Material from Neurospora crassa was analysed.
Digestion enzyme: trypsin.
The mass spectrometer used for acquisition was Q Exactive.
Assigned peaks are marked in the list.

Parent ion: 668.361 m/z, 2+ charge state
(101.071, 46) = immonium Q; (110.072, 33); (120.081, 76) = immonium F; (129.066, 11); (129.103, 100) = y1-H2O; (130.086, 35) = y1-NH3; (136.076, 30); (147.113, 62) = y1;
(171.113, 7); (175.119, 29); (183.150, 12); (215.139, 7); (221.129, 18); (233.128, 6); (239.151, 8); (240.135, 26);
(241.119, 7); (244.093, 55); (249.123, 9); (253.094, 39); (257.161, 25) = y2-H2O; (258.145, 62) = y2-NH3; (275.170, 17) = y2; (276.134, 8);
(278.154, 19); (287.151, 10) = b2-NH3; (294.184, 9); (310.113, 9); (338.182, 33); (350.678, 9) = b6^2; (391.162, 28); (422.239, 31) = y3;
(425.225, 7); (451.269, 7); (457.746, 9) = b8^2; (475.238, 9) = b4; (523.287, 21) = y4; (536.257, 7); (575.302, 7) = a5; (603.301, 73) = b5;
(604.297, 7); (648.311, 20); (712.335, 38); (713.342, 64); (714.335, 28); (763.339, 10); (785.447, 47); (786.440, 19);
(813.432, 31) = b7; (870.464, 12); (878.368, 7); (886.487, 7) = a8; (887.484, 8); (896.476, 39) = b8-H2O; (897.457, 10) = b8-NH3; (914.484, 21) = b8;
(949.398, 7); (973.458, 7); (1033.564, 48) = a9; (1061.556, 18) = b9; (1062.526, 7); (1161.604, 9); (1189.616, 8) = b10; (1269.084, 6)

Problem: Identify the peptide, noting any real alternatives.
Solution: FRGNQPITFQK
How sure: 99%